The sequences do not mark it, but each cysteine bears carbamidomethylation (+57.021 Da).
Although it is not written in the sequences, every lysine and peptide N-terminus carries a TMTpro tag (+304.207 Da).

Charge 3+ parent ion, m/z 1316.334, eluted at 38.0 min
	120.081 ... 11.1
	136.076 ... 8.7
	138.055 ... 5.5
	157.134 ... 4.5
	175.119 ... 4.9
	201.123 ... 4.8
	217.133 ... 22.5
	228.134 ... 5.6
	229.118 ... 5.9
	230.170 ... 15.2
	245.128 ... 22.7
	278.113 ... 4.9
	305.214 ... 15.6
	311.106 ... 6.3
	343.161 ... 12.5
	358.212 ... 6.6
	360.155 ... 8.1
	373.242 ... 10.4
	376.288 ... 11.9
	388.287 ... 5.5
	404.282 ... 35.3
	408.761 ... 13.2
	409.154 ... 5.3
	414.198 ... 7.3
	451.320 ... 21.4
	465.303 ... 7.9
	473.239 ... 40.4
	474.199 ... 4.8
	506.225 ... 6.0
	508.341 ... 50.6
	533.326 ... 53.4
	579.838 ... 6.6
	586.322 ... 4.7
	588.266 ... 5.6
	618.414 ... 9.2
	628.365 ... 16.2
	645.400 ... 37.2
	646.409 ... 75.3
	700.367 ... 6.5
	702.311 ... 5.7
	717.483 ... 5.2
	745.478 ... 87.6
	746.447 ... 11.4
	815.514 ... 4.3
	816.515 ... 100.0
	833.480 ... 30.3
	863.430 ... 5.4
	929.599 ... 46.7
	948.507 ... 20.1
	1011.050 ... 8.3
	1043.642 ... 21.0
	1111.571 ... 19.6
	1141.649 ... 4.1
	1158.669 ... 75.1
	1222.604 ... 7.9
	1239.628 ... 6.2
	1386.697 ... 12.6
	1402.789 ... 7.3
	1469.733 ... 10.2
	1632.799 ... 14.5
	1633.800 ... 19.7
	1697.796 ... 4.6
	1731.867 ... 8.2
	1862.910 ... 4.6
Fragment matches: 816.515 = b5, 745.478 = b4, 646.409 = b3, 1158.669 = b8, 533.326 = b2, 508.341 = y2, 929.599 = b6, 473.239 = internal-DPFI, 645.400 = y3, 404.282 = b1, 833.480 = y5, 245.128 = internal-PF, 217.133 = internal-PF-CO, 451.320 = y1, 1043.642 = b7, 948.507 = y6, 1111.571 = y7, 305.214 = whole tag, 1386.697 = y9, 343.161 = internal-IND, 376.288 = a1, 746.447 = y4, 120.081 = immonium F, 618.414 = a3, 136.076 = immonium Y, 360.155 = internal-DPF, 1222.604 = y8-NH3, 1402.789 = b10, 414.198 = internal-AIND, 358.212 = internal-PFI, 700.367 = internal-PFIDLN, 311.106 = internal-YM[Oxidation], 1239.628 = y8, 506.225 = internal-DLNY, 229.118 = internal-ID, 228.134 = internal-IN, 717.483 = a4, 278.113 = internal-NY, 474.199 = internal-NDPF, 201.123 = internal-ID-CO, 586.322 = internal-PFIDL, 1862.910 = y13-CH4SO, 1141.649 = b8-NH3
Suggested sequence: VEIVAINDPFIDLNYM[Oxidation]VYMFQYDSTHGK, probability 55%; or VEIVAINDPFIDLNYMVYM[Oxidation]FQYDSTHGK, probability 45%
Observed mass: 3945.980 Da

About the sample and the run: This sample is of Mus musculus origin. E15.5 ventricular samples prepared and TMTpro 16-plex labelled with the EasyPep mini MS sample prep kit; LC-MS/MS on a Q Exactive HF; Proteome Discoverer 2.2 search against UniProt at 5% FDR. Digestion enzyme: trypsin. Measurements were performed with Q Exactive HF as the instrument.